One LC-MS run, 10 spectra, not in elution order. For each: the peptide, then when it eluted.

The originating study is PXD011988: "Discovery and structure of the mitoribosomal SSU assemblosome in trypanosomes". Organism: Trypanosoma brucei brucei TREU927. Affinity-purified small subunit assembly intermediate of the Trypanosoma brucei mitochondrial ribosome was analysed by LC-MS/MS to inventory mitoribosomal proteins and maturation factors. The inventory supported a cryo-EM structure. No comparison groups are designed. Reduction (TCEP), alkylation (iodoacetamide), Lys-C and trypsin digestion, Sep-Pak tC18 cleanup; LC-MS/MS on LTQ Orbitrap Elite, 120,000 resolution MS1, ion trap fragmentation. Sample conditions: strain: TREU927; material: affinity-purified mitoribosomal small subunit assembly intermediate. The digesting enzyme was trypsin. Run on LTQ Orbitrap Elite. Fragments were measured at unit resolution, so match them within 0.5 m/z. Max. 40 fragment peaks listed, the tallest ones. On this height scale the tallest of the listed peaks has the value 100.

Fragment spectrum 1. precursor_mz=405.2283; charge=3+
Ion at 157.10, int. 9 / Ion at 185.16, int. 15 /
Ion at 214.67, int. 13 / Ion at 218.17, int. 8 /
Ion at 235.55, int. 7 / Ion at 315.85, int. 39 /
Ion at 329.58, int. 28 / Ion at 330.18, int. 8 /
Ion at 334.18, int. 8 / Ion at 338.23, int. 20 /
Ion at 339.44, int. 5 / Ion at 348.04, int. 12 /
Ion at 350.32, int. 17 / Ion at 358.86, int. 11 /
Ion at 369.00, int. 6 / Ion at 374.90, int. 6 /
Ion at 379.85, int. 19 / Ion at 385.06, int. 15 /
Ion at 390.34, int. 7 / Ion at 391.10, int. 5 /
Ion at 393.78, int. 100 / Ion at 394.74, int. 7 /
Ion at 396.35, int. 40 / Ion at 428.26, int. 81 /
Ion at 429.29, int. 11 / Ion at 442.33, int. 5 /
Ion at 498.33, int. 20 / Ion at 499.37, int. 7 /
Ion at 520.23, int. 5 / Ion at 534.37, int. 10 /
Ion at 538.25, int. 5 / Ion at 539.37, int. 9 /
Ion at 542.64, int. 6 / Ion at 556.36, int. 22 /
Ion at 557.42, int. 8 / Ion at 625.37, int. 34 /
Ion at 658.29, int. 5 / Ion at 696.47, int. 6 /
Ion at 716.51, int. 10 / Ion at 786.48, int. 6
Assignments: [(218.17, "y2 +AK"), (428.26, "y4 +PL"), (214.67, "y4++"), (556.36, "y5 +Q"), (716.51, "y6 +C(cam)"), (358.86, "y6++"), (498.33, "b4"), (658.29, "b5 +C(cam)"), (329.58, "b5++"), (786.48, "b6 +Q"), (393.78, "b6++"), (442.33, "b7++ +P"), (534.37, "b9++ +LA"), (539.37, "y5-NH3"), (429.29, "y4 13C"), (499.37, "b4 13C"), (557.42, "y5 13C")]
Leading candidate: IRDIC(cam)QPLAK (almost certain)
Eluted at 12.3 min

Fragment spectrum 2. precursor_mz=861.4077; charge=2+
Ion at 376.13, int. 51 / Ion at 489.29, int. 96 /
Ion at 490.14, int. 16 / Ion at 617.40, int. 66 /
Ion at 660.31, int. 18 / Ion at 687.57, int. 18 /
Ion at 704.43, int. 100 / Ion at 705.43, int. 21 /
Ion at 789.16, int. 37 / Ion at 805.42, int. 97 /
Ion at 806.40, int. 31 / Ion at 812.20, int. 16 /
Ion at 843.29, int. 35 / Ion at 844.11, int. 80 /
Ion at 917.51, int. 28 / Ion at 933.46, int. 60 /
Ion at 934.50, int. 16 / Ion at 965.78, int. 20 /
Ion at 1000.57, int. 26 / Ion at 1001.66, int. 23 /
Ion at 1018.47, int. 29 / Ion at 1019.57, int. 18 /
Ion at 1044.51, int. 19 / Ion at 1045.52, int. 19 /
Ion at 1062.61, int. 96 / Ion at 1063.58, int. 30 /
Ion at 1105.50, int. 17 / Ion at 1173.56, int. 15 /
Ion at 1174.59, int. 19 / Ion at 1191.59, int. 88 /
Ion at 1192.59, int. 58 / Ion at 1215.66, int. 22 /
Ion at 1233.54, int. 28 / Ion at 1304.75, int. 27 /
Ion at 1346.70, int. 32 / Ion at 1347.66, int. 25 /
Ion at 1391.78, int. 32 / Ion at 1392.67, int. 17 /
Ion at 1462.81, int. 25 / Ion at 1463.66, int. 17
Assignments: [(376.13, "y3 +NSR"), (489.29, "y4 +L"), (617.40, "y5 +Q"), (704.43, "y6 +S"), (805.42, "y7 +T"), (933.46, "y8 +Q"), (1062.61, "y9 +E"), (1191.59, "y10 +E"), (1304.75, "y11 +L"), (1391.78, "y12 +S"), (1462.81, "y13 +A"), (812.20, "y14++ +C(cam)"), (660.31, "b6"), (917.51, "b8 +EQ"), (1018.47, "b9 +T"), (1105.50, "b10 +S"), (1233.54, "b11 +Q"), (1346.70, "b12 +L"), (1044.51, "y9-H2O"), (1173.56, "y10-H2O"), (1174.59, "y10-NH3"), (687.57, "y12-H2O++"), (1000.57, "b9-H2O"), (1215.66, "b11-H2O"), (490.14, "y4 13C"), (705.43, "y6 13C"), (806.40, "y7 13C"), (934.50, "y8 13C"), (1019.57, "b9 13C"), (1063.58, "y9 13C"), (1192.59, "y10 13C"), (1347.66, "b12 13C"), (1392.67, "y12 13C"), (1463.66, "y13 13C")]
Leading candidate: VC(cam)ASLEEQTSQLNSR (almost certain)
Eluted at 22.4 min

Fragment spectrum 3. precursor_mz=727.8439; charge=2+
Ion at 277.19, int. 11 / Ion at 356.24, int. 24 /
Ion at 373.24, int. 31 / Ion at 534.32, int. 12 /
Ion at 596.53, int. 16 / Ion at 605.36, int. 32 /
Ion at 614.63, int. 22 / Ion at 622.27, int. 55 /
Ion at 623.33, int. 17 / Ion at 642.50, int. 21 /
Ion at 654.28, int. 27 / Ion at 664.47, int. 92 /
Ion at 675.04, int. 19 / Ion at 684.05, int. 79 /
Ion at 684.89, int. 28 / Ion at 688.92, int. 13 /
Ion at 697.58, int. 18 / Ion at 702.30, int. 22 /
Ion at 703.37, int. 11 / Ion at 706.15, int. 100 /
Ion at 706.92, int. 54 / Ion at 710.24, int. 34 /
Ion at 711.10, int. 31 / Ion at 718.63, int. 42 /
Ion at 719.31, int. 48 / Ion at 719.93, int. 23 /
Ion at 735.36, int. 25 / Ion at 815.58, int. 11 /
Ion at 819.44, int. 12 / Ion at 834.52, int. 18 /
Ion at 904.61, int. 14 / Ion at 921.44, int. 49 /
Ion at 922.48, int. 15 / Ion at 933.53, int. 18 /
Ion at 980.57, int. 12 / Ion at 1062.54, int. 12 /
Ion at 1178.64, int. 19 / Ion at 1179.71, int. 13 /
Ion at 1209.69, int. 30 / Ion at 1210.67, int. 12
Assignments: [(622.27, "y5"), (735.36, "y6 +L"), (834.52, "y7 +V"), (921.44, "y8 +S"), (1178.64, "y11 +GSL"), (654.28, "y12++ +E"), (277.19, "b2 +FE"), (534.32, "b5 +GSL"), (702.30, "b7-H2O"), (718.63, "precursor-H2O++"), (623.33, "y5 13C"), (703.37, "b7-H2O 13C"), (922.48, "y8 13C"), (1179.71, "y11 13C")]
Leading candidate: FEGSLSVLGEC(cam)EK (almost certain)
Eluted at 36.1 min

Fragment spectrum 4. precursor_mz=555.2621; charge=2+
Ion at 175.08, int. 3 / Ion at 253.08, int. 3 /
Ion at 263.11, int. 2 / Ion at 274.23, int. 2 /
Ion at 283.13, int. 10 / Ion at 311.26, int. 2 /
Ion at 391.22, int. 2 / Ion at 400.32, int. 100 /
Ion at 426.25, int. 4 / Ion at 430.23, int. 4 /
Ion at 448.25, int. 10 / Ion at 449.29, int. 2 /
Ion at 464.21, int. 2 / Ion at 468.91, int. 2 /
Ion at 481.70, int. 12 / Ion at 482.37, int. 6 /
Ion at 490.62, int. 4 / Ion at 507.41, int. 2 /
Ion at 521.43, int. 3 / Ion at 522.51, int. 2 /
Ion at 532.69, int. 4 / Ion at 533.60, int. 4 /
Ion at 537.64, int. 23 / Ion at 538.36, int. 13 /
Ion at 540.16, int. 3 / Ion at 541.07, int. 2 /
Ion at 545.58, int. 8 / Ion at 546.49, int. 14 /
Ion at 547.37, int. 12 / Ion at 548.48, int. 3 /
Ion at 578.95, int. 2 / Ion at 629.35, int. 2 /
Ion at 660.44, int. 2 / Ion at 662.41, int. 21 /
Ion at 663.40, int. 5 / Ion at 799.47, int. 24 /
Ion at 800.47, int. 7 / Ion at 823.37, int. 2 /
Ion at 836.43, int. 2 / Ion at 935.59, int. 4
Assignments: [(175.08, "y1 +R"), (274.23, "y2 +V"), (547.37, "y4 +C(cam)L"), (662.41, "y5 +D"), (799.47, "y6 +H"), (400.32, "y6++"), (481.70, "y7++ +Y"), (311.26, "b2 +FY"), (448.25, "b3 +H"), (836.43, "b6 +DC(cam)L"), (935.59, "b7 +V"), (391.22, "y6-H2O++"), (430.23, "b3-H2O"), (283.13, "a2"), (546.49, "precursor-H2O++"), (449.29, "b3 13C"), (548.48, "y4 13C"), (663.40, "y5 13C"), (800.47, "y6 13C")]
Leading candidate: FYHDC(cam)LVR (almost certain)
Eluted at 13.4 min

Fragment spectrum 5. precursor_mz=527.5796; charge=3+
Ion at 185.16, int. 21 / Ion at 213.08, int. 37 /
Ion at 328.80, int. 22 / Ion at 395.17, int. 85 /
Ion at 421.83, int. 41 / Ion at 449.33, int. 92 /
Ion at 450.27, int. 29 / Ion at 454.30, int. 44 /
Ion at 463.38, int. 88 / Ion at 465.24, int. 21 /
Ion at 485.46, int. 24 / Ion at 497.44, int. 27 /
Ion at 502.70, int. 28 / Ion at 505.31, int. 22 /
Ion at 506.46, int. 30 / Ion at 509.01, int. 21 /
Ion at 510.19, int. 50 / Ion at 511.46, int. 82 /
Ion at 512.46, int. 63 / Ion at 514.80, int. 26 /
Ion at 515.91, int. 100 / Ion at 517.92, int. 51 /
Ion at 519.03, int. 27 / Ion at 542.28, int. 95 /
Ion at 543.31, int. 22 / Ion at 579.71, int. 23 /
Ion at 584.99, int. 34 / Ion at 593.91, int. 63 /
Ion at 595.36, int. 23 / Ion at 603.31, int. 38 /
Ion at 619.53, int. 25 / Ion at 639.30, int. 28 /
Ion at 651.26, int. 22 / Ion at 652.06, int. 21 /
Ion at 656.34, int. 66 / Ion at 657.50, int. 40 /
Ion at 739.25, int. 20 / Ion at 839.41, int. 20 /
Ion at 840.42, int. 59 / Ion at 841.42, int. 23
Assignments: [(395.17, "y3 +YGR"), (542.28, "y4 +F"), (656.34, "y5 +N"), (328.80, "y5++"), (421.83, "y6++ +W"), (579.71, "y10++"), (595.36, "b6"), (739.25, "b8 +SG"), (463.38, "b9++ +W"), (593.91, "b11++ +NF"), (639.30, "y5-NH3"), (543.31, "y4 13C")]
Leading candidate: GLHDTASGWNFYGR (almost certain)
Eluted at 32.3 min

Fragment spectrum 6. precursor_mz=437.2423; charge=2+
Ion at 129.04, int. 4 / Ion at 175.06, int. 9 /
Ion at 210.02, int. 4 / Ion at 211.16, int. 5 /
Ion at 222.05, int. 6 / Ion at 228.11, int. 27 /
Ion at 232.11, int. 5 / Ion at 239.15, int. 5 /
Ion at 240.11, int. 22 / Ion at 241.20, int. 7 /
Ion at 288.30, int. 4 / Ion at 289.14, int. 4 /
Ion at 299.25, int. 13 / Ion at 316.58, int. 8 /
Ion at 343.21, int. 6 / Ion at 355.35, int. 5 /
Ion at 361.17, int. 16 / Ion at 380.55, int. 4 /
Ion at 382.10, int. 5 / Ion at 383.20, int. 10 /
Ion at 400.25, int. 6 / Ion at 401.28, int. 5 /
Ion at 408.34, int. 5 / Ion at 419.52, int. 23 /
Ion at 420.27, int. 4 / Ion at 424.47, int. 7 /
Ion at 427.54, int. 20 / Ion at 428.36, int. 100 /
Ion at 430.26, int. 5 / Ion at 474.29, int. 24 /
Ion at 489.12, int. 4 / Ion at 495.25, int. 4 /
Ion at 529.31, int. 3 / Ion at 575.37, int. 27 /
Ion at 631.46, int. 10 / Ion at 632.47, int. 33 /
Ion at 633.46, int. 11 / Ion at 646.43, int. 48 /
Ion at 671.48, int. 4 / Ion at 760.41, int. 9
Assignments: [(175.06, "y1 +R"), (232.11, "y2 +G"), (361.17, "y3 +E"), (474.29, "y4 +I"), (575.37, "y5 +T"), (288.30, "y5++"), (646.43, "y6 +A"), (760.41, "y7 +N"), (228.11, "b2 +IN"), (299.25, "b3 +A"), (400.25, "b4 +T"), (343.21, "y3-H2O"), (211.16, "b2-NH3"), (383.20, "b4-NH3"), (495.25, "b5-H2O"), (671.48, "a7"), (428.36, "precursor-H2O++")]
Leading candidate: INATIEGR (almost certain)
Eluted at 8.4 min

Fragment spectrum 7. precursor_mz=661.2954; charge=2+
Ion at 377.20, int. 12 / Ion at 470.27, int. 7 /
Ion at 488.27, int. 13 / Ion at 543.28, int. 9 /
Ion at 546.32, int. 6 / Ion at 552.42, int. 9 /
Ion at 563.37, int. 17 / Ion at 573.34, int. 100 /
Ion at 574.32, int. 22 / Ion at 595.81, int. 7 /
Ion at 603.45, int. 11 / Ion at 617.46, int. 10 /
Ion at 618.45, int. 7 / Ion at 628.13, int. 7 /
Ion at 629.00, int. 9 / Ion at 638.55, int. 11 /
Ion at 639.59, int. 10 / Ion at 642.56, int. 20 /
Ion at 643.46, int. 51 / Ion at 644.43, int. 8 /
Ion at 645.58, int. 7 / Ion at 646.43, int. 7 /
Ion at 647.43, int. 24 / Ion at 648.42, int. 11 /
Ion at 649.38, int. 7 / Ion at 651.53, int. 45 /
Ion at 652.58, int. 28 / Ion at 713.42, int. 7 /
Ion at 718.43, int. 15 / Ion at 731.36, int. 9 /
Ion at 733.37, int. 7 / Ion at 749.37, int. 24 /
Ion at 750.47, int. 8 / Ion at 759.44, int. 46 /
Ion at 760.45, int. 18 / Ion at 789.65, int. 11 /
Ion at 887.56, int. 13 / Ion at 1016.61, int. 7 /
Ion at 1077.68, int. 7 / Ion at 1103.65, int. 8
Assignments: [(377.20, "y3 +SDR"), (573.34, "y5 +PV"), (759.44, "y6 +W"), (887.56, "y7 +Q"), (1016.61, "y8 +E"), (1103.65, "y9 +S"), (552.42, "y9++"), (595.81, "y10++ +S"), (563.37, "b5"), (749.37, "b6 +W"), (543.28, "y9-H2O++"), (546.32, "b5-NH3"), (731.36, "b6-H2O"), (574.32, "y5 13C"), (750.47, "b6 13C"), (760.45, "y6 13C")]
Leading candidate: MSSEQWPVSDR (almost certain)
Eluted at 22.7 min

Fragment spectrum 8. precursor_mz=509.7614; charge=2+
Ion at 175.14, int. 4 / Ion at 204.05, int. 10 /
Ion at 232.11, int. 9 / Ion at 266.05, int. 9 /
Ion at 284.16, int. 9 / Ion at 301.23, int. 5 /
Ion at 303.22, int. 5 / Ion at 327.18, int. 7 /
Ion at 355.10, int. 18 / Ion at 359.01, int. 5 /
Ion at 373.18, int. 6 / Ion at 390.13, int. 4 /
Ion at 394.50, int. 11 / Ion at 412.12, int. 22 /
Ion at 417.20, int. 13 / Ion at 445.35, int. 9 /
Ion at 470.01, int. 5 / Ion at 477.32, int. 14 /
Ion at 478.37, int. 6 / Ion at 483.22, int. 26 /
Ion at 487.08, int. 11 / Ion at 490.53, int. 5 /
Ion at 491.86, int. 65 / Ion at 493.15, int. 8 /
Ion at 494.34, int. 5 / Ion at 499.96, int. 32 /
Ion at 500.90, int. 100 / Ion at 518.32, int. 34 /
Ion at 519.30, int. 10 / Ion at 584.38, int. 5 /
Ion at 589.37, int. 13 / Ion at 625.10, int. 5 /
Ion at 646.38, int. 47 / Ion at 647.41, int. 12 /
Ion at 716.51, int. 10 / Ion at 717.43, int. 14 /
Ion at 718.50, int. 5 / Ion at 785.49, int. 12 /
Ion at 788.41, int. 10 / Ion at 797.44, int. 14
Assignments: [(204.05, "y2 +GK"), (303.22, "y3 +V"), (417.20, "y4 +N"), (518.32, "y5 +T"), (589.37, "y6 +A"), (646.38, "y7 +G"), (717.43, "y8 +A"), (788.41, "y9 +A"), (445.35, "y10++ +T"), (373.18, "b4"), (284.16, "b3-H2O"), (355.10, "b4-H2O"), (412.12, "b5-H2O"), (483.22, "b6-H2O"), (584.38, "b7-H2O"), (797.44, "b9-H2O"), (500.90, "precursor-H2O++"), (519.30, "y5 13C"), (647.41, "y7 13C"), (718.50, "y8 13C")]
Leading candidate: ETAAGATNVGK (almost certain)
Eluted at 3.3 min

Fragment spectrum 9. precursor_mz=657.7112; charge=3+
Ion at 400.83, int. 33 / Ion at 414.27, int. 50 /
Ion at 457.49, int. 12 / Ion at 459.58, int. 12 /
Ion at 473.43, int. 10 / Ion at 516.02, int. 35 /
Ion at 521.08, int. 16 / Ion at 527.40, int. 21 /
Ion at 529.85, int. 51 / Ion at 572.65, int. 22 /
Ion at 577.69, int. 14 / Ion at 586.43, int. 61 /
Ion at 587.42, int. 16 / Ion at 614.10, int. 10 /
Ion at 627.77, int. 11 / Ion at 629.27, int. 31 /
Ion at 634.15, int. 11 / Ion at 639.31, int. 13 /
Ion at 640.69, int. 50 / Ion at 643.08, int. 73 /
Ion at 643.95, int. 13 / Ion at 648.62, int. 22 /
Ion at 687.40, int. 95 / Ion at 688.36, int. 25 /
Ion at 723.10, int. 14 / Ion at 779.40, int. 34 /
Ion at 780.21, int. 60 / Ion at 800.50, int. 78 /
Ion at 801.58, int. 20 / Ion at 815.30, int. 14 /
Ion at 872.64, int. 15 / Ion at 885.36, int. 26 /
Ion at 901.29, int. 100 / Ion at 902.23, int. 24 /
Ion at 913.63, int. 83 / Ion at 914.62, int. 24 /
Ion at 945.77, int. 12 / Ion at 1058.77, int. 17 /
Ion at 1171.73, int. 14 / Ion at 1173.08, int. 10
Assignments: [(527.40, "y5"), (687.40, "y6 +C(cam)"), (800.50, "y7 +L"), (400.83, "y7++"), (913.63, "y8 +L"), (457.49, "y8++"), (648.62, "y11++ +RLL"), (815.30, "y14++ +AFD"), (872.64, "y15++ +D"), (901.29, "y16++ +G"), (473.43, "b9++"), (529.85, "b10++ +L"), (1171.73, "b11 +L"), (586.43, "b11++"), (643.08, "b12++ +L"), (723.10, "b13++ +C(cam)"), (634.15, "b12-H2O++"), (414.27, "y4 or b5"), (779.40, "b14++ or y13++"), (688.36, "y6 13C"), (801.58, "y7 13C"), (914.62, "y8 13C")]
Leading candidate: GLGDAFDRLLLLC(cam)LPLGK (highly likely)
Eluted at 85.5 min

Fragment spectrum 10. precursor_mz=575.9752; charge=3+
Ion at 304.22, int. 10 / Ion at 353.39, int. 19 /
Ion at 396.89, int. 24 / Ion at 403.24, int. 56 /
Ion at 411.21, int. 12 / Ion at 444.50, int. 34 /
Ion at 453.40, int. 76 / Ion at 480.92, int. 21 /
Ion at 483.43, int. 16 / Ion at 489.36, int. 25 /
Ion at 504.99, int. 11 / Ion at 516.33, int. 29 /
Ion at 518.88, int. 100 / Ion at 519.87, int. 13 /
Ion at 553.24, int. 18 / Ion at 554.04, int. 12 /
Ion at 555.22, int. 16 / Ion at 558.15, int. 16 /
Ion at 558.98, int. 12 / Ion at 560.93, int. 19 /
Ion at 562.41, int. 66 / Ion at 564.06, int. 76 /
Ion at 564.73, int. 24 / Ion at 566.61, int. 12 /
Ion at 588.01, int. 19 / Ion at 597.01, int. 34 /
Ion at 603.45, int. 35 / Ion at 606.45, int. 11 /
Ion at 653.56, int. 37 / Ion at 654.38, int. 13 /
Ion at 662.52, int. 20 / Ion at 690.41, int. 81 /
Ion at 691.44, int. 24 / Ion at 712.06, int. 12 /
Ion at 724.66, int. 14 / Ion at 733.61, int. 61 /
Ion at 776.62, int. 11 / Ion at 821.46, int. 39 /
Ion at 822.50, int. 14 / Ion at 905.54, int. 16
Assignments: [(304.22, "y2 +ER"), (403.24, "y3 +V"), (516.33, "y4 +I"), (603.45, "y5 +S"), (690.41, "y6 +S"), (821.46, "y7 +M"), (411.21, "y7++"), (733.61, "y13++"), (353.39, "b6++"), (396.89, "b7++ +S"), (905.54, "b8 +L"), (453.40, "b8++"), (518.88, "b9++ +M"), (562.41, "b10++ +S"), (662.52, "b12++ +SI"), (712.06, "b13++ +V"), (776.62, "b14++ +E"), (444.50, "b8-H2O++"), (597.01, "b11-H2O++"), (653.56, "b12-H2O++"), (691.44, "y6 13C"), (822.50, "y7 13C")]
Leading candidate: LFHGHISLMSSIVER (almost certain)
Eluted at 35.0 min